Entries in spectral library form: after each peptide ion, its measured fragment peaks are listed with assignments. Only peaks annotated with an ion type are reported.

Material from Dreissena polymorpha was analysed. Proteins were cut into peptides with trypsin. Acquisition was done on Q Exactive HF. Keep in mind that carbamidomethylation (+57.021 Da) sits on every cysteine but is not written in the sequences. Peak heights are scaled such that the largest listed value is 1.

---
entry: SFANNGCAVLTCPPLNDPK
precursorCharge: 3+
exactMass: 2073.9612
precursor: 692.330
masses: [1041.4995,940.4620,921.3893,904.3712,903.3846,822.3117,805.3027,780.4251,683.3766,537.2663,440.2147,306.1453,244.1657,235.1069,226.1538,207.1127,147.1127]
heights: [0.155,0.097,0.045,0.125,0.043,0.061,0.100,1.000,0.181,0.759,0.200,0.040,0.497,0.178,0.043,0.348,0.235]
label: ["y9","y8","b9","b9-NH3","b9-H2O","b8","b8-NH3","y7","y6","PPLND internal","PLND internal","b3","y2","b2","y2-H2O","a2","y1"]
Estimated probability: 99%